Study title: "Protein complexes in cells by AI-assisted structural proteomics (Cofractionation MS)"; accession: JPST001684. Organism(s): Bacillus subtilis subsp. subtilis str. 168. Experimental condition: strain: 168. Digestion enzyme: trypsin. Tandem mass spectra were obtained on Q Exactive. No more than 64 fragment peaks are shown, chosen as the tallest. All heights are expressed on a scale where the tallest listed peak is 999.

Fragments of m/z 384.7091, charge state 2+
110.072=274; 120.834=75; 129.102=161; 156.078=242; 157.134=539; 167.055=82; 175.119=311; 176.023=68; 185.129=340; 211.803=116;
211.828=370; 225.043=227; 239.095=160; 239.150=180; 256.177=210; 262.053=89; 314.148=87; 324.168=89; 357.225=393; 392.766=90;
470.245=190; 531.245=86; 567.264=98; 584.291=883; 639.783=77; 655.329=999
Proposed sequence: IANGTHR
Assignment confidence: 98%
PTMs: none | Precursor mass error: -0.2 ppm | Intensity explained: 56% | Bond coverage: 4 of 6 | Protein: Ribonuclease J1 (rnjA, Q45493) | Protein positions: 311-317 | Taxon: Bacillus subtilis | Measured neutral mass: 767.404 Da | Order taken from the database: G4-H6
Identified fragments:
110.072=274 [Imm-H]; 120.834=75 [n/a]; 129.102=161 [n/a]; 156.078=242 [n/a]; 157.134=539 [a2]; 167.055=82 [n/a]; 175.119=311 [y1]; 176.023=68 [n/a]; 185.129=340 [b2]; 211.803=116 [n/a];
211.828=370 [n/a]; 225.043=227 [n/a]; 239.095=160 [n/a]; 239.150=180 [n/a]; 256.177=210 [n/a]; 262.053=89 [n/a]; 314.148=87 [n/a]; 324.168=89 [n/a]; 357.225=393 [n/a]; 392.766=90 [n/a];
470.245=190 [y4]; 531.245=86 [n/a]; 567.264=98 [y5-NH3]; 584.291=883 [y5]; 639.783=77 [n/a]; 655.329=999 [y6]